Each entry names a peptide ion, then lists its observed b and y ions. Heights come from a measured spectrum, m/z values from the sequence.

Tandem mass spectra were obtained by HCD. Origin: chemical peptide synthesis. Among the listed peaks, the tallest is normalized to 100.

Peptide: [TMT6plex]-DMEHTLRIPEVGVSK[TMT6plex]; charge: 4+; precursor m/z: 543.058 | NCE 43
[232.158:1] [y2(2+)]
[345.197:25] [b1]
[371.529:10] [b7(3+)]
[371.673:9] [b4(2+)]
[376.276:66] [y1]
[409.224:2] [b8(3+)]
[422.197:7] [b5(2+)]
[463.308:100] [y2]
[476.238:11] [b2]
[478.739:2] [b6(2+)]
[484.589:4] [b10(3+)]
[556.790:24] [b7(2+)]
[562.376:9] [y3]
[605.280:31] [b3]
[613.332:8] [b8(2+)]
[619.398:25] [y4]
[661.858:2] [b9(2+)]
[663.919:2] [y10(2+)]
[726.379:35] [b10(2+)]
[742.339:3] [b4]
[775.914:4] [b11(2+)]
[804.424:7] [b12(2+)]
[847.509:2] [y6]

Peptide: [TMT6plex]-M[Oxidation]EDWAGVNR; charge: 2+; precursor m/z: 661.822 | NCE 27
[175.119:35] [y1]
[289.162:5] [y2]
[377.206:11] [b1]
[445.252:7] [y4]
[506.248:9] [b2]
[516.289:5] [y5]
[621.275:79] [b3]
[702.368:100] [y6]
[807.354:3] [b4]
[817.395:7] [y7]
[935.413:6] [b6]
[946.438:6] [y8]
[1034.481:6] [b7]

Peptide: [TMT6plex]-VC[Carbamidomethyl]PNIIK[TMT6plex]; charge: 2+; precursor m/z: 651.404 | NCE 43
[329.239:100] [b1]
[376.276:97] [y1]
[489.269:58] [b2]
[489.360:51] [y2]
[586.322:2] [b3]
[602.444:15] [y3]
[700.365:28] [b4]
[716.487:8] [y4]
[813.540:25] [y5]
[926.533:7] [b6]
[973.570:14] [y6]